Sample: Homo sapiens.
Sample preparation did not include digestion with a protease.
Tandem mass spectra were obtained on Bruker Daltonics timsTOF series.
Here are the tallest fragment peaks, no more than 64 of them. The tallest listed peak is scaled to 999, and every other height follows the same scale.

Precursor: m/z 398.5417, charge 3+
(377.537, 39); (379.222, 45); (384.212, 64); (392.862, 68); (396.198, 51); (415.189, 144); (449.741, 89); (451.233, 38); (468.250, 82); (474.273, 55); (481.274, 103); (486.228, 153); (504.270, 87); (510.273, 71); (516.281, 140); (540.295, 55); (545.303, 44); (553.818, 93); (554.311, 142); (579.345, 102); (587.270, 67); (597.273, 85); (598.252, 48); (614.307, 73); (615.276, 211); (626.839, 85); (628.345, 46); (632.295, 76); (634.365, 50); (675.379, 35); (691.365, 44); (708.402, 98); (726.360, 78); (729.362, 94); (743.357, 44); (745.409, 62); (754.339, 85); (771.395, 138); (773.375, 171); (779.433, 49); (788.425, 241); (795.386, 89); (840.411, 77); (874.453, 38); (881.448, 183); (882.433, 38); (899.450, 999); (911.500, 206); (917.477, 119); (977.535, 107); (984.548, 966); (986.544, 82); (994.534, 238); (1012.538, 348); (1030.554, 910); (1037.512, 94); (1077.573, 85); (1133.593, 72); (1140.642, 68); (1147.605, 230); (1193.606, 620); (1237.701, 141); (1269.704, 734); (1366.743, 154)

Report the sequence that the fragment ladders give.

The precursor m/z of 398.5417 at charge 3+ translates to a neutral mass of 1192.603 Da.

y series, C-terminal end first, starting from the mass of water plus a proton (19.018):
y(n) 579.345: +560.327 = an open gap
y(n) 708.402: +129.057 = E
y(n) 779.433: +71.031 = A
y(n) 1037.512: +258.079 = a gap consistent with E + E
Subtracting the last y ion from MH+: 156.10 = R

b ladder as read from the N-terminus, with a proton (1.007) as the base:
b(n) 415.189: +414.182 = an open gap
b(n) 486.228: +71.039 = A
b(n) 615.276: +129.048 = E
b(n) 771.395: +156.119 = R
Step from the last b ion to MH+ less water: 404.20 = an open gap

Putting the steps together: R<258.079>AER<404.20>. This is not a full sequence.

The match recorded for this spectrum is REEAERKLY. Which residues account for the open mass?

Gap 258.079 -> EE (258.085)
Gap 404.20 -> KLY (404.242)
Its calculated mass is 1192.620 Da, and the precursor gives 1192.603.

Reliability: 0.99
Fragment matches:
- 392.862: precursor-17^3+
- 415.189: b3
- 486.228: b4
- 510.273: y8-18^2+
- 579.345: y4
- 587.270: a5
- 597.273: b5-18
- 598.252: b5-17
- 615.276: b5
- 691.365: y5-17
- 708.402: y5
- 754.339: b6-17
- 771.395: b6
- 779.433: y6
- 881.448: b7-18
- 882.433: b7-17
- 899.450: b7
- 984.548: a8
- 994.534: b8-18
- 1012.538: b8
- 1037.512: y8
- 1193.606: precursor